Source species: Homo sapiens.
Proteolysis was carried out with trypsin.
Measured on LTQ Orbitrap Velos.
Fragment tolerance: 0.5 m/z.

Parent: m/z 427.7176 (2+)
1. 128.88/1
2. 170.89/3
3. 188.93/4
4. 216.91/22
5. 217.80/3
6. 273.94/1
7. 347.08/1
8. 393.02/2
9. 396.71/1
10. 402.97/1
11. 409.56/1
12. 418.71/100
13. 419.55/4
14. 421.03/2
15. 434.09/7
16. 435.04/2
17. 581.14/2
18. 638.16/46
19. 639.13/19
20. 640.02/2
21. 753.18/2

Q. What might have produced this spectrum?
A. TDGFSSLK
ID confidence: 0.99

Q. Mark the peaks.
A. a2 = 188.93; b2 = 216.91; b3 = 273.94; y3 = 347.08; b4-H2O = 402.97; p-H2O++ = 418.71; b4 = 421.03; y4 = 434.09; y4 13C = 435.04; y6 = 638.16; y6 13C = 639.13

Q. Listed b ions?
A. b2, b3 and b4.

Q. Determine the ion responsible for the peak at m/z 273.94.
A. m/z: 273.94 | Ion: b3 | Description: the first 3 residues (TDG), charge 1+